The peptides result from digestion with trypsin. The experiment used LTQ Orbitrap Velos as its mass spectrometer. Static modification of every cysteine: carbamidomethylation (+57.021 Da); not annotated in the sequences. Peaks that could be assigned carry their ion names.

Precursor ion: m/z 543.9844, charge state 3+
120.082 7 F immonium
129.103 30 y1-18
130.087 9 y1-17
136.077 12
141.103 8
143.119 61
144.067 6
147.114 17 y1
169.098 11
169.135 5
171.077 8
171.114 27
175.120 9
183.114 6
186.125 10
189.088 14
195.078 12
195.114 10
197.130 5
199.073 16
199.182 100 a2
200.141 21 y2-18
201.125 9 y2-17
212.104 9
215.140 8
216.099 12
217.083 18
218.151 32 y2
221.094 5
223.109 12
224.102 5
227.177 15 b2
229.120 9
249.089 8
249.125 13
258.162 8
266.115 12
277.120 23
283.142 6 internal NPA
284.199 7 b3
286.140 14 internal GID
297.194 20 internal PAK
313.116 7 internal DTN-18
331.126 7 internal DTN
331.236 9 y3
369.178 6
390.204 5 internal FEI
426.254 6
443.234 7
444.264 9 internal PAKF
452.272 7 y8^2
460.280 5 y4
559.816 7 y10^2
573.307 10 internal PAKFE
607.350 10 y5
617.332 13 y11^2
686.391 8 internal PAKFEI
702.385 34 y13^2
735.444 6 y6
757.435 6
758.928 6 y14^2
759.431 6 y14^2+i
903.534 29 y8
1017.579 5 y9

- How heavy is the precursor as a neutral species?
  The calculation (m/z − 1.00728) × 3 returns 1628.931 Da.

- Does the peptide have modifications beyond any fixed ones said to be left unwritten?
  No reportable modification.

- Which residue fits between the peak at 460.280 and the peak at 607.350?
  The gap equals 147.070 and corresponds to phenylalanine (F), which has a residue mass of 147.068.

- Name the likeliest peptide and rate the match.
  1. IIGIDTNPAKFEIAK, confident, 99%